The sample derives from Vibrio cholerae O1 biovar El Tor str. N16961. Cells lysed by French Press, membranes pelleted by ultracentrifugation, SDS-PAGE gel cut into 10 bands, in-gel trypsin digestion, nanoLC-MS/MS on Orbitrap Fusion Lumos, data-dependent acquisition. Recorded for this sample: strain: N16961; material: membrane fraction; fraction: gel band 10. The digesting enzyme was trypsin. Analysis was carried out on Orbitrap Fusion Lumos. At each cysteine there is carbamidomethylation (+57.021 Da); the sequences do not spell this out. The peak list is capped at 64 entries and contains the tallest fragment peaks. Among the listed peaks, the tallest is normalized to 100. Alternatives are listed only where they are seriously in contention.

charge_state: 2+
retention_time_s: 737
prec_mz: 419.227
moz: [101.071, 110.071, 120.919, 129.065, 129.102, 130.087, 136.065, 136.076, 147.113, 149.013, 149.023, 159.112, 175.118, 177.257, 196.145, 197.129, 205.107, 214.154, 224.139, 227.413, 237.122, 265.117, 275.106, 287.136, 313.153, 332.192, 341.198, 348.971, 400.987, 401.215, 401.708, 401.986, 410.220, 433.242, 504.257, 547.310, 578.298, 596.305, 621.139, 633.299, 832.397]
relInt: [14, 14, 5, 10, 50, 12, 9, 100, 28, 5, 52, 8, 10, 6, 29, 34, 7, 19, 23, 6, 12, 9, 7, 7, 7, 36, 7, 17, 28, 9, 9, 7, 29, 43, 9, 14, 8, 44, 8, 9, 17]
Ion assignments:
147.11  y1 +K
332.19  y3 +GQ
433.24  y4 +T
596.31  y5 +Y
129.10  y1-H2O
130.09  y1-NH3
578.30  y5-H2O
224.14  b2-H2O
101.07  a1
214.15  a2
410.22  p-H2O(2+)
237.12  YT-CO internal
265.12  YT internal
287.14  TGQ internal
136.08  imm Y
Match: QLYTGQK
Confidence in the match: 98%
Close rivals: nothing close
Modifications: none
Calculated mass: 836.4392 Da
Backbone bonds with an ion: 4 of 6
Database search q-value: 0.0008
Protein: Citrate synthase (VC_2092, Q9KQA8)
Taxon: Vibrio cholerae
Precursor neutral mass: 836.439 Da